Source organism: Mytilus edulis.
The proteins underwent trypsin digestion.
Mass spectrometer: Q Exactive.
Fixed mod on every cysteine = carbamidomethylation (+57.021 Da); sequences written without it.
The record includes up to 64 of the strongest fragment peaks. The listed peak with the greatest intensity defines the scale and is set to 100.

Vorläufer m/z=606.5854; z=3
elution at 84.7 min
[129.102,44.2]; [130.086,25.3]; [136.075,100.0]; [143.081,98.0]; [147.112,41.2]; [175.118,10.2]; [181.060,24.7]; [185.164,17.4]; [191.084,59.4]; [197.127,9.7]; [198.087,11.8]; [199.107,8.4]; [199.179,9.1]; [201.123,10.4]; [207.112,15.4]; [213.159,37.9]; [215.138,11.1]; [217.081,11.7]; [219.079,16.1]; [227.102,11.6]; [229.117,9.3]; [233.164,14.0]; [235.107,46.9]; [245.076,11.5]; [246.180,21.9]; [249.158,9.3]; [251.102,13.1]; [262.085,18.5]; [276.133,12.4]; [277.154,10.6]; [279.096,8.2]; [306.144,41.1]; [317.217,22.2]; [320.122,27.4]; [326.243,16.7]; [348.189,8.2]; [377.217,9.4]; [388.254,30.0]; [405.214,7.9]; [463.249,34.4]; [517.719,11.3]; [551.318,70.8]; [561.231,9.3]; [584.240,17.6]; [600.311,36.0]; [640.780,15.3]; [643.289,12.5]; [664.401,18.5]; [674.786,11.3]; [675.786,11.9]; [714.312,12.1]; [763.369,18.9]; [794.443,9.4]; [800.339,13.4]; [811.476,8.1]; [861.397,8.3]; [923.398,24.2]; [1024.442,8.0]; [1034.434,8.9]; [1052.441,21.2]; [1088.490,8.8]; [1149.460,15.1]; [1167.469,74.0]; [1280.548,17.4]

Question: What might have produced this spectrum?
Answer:
#1 SMGDFLDECYHGTSAK (confidence 99%)

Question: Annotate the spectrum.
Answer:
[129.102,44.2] y1-H2O; [130.086,25.3] y1-NH3; [136.075,100.0] Imm-Y; [143.081,98.0] unassigned; [147.112,41.2] y1; [175.118,10.2] unassigned; [181.060,24.7] unassigned; [185.164,17.4] unassigned; [191.084,59.4] a2; [197.127,9.7] unassigned; [198.087,11.8] unassigned; [199.107,8.4] unassigned; [199.179,9.1] unassigned; [201.123,10.4] y2-NH3; [207.112,15.4] unassigned; [213.159,37.9] unassigned; [215.138,11.1] unassigned; [217.081,11.7] internal DE-CO; [219.079,16.1] b2; [227.102,11.6] unassigned; [229.117,9.3] internal LD; [233.164,14.0] unassigned; [235.107,46.9] unassigned; [245.076,11.5] internal DE; [246.180,21.9] unassigned; [249.158,9.3] unassigned; [251.102,13.1] unassigned; [262.085,18.5] unassigned; [276.133,12.4] unassigned; [277.154,10.6] unassigned; [279.096,8.2] unassigned; [306.144,41.1] unassigned; [317.217,22.2] unassigned; [320.122,27.4] internal GDF; [326.243,16.7] unassigned; [348.189,8.2] unassigned; [377.217,9.4] unassigned; [388.254,30.0] unassigned; [405.214,7.9] unassigned; [463.249,34.4] y5; [517.719,11.3] y9-H2O^2; [551.318,70.8] unassigned; [561.231,9.3] unassigned; [584.240,17.6] y10^2; [600.311,36.0] y6; [640.780,15.3] y11^2; [643.289,12.5] unassigned; [664.401,18.5] unassigned; [674.786,11.3] unassigned; [675.786,11.9] unassigned; [714.312,12.1] y12^2; [763.369,18.9] y7; [794.443,9.4] unassigned; [800.339,13.4] y14^2; [811.476,8.1] unassigned; [861.397,8.3] unassigned; [923.398,24.2] y8; [1024.442,8.0] unassigned; [1034.434,8.9] y9-H2O; [1052.441,21.2] y9; [1088.490,8.8] unassigned; [1149.460,15.1] y10-H2O; [1167.469,74.0] y10; [1280.548,17.4] y11

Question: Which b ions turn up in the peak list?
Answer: b2.

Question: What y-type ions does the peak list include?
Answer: y1, y5, y6, y7, y8, y9, y10, y11, y12 and y14.

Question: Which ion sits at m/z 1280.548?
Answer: m/z 1280.548 is y11: the last 11 residues (LDECYHGTSAK), charge 1+.